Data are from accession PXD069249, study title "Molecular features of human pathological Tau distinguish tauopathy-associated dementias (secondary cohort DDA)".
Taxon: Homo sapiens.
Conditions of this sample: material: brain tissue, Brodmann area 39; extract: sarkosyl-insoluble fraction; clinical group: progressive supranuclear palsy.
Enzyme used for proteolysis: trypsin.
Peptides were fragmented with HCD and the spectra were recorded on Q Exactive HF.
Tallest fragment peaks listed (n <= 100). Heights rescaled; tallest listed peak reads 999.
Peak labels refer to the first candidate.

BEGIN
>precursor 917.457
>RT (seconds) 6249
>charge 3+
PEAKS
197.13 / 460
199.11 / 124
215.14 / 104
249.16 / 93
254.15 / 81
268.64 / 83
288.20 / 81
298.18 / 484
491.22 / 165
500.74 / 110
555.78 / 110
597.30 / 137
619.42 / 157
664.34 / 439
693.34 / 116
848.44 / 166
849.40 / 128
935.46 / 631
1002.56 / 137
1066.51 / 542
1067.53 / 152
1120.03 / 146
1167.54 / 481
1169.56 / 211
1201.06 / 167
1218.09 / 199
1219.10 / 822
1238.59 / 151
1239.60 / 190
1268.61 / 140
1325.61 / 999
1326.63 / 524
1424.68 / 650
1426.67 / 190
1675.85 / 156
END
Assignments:
y2+	288.20
y5+	664.34
y8+	935.46
y9+	1066.51
y10+	1167.54
y11+	1238.59
y12+	1325.61
y13+	1424.68
y21++	1169.56
y22++	1218.09
y23++	1268.61
b2+	215.14
b8+	849.40
b2-H2O+	197.13
b3-H2O+	298.18
int(TP)	199.11
y11+ 13C	1239.60
Peptide: LTTPTYGDLNHLVSATMS[+27.9949]GVTTC[+71.0371]LR
ID confidence: 0.45